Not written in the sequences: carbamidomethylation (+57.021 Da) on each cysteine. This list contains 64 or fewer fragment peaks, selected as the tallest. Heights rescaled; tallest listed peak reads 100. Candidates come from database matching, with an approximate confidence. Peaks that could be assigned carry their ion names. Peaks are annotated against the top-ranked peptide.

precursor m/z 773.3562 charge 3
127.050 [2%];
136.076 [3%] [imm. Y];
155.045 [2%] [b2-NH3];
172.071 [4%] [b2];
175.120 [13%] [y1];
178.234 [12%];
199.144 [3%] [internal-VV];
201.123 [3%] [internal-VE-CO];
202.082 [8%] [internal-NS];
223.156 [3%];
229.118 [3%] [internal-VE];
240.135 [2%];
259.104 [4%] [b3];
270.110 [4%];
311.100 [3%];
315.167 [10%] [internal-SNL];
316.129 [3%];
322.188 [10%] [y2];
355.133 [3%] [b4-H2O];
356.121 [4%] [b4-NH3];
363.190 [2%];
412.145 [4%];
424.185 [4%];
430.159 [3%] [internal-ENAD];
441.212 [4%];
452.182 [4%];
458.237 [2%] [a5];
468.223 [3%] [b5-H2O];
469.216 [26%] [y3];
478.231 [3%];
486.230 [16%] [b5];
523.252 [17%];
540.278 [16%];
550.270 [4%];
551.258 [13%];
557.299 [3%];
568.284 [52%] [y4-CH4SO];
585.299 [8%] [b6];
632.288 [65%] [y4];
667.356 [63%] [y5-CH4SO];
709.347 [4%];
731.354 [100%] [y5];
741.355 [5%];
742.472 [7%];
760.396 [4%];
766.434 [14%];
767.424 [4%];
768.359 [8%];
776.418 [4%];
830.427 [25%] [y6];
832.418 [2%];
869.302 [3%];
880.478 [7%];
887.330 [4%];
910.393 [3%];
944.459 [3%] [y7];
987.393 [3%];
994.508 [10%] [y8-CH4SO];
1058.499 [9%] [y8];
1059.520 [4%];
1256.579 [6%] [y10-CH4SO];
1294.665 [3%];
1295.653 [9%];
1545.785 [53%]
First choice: GNSNLVVENADM[Oxidation]NNVVYM[Oxidation]FR, 99%
PTMs: oxidation on M12 and oxidation on M18 | Error: +0.0 ppm | Intensity explained: 65% | Backbone bonds with an ion: 12 of 19 | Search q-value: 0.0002 | Observed mass: 2317.047 Da | Stretches of unproven order: G1-N2, N4-L5, V7-M12

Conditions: Organisms in this study: Spodoptera frugiperda and Trichoplusia ni. Protease: trypsin. Multiply charged fragments may be listed at their singly charged m/z, since the data were charge-deconvoluted.